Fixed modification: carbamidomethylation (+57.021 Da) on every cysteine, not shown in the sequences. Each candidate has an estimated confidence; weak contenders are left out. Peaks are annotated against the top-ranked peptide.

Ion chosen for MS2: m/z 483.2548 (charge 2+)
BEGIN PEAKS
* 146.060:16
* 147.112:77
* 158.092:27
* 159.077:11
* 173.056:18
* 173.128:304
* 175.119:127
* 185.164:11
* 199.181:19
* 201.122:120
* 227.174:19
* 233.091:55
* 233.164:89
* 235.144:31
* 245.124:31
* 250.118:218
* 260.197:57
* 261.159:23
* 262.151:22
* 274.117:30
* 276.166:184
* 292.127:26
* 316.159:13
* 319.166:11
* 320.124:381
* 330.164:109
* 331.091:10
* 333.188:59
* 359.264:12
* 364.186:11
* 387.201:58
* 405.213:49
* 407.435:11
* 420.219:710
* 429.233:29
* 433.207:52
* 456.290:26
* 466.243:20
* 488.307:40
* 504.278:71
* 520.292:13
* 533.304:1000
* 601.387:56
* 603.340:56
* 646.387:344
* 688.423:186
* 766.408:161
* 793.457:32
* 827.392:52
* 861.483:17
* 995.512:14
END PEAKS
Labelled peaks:
175.119,y1+ +R
262.151,y2+ +S
333.188,y3+ +A
420.219,y4+ +S
533.304,y5+ +I
646.387,y6+ +L
793.457,y7+ +F
173.056,b2+ +GD
320.124,b3+ +F
433.207,b4+ +L
158.092,y1-NH3+
245.124,y2-NH3+
316.159,y3-NH3+
292.127,a3+
405.213,a4+
159.077,internal SA
173.128,internal IS-CO
199.181,internal LI-CO
201.122,internal IS
227.174,internal LI
233.164,internal FL-CO
261.159,internal FL
Leading candidate: GDFLISASR
Probability: 0.99
Mods: none; Calculated mass: 964.4978 Da; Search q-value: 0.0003; Protein: Eukaryotic translation initiation factor 3 subunit I (eif-3.I, Q965S8); Position in protein: 202-210; Species: Caenorhabditis elegans; Order not shown by the fragments: G1-D2

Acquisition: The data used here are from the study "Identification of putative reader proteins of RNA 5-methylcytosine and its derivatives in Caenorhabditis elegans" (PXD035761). This sample is of Caenorhabditis elegans origin. The sample: material: whole worm lysate, RNA bait pulldown; time: gravid adult; medium: NGM plates with E. coli HB101. enzyme=trypsin. The instrument was Q Exactive. Charge deconvolution was applied to those fragments whose charge was readable.